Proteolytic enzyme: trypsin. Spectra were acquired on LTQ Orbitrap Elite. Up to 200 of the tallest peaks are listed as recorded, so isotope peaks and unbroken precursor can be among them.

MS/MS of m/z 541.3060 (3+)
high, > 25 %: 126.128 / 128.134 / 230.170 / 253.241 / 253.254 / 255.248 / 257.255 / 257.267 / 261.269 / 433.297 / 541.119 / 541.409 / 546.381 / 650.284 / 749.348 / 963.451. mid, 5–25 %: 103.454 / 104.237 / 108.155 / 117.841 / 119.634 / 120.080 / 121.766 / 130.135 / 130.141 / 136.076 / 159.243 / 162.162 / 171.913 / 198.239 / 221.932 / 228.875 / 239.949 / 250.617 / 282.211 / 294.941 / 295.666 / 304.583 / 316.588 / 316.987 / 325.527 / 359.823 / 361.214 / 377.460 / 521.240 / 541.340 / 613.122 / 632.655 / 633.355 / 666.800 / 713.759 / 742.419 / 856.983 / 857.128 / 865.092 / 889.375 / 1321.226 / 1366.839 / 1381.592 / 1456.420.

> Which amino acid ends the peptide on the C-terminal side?
That is lysine (K).

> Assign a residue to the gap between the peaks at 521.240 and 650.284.
The difference is 129.044, which corresponds to glutamate (E), residue mass 129.043.

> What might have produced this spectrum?
[TMT6plex]-MC[Carbamidomethyl]EVVDILGK[TMT6plex]
ID confidence: 0.99
Lower-ranked matches: n/a

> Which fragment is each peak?
126.128	tag reporter
128.134	tag reporter
130.135	tag reporter
130.141	tag reporter
230.170	intact tag
361.214	b1
433.297	y2
521.240	b2
546.381	y3
650.284	b3
749.348	b4
963.451	b6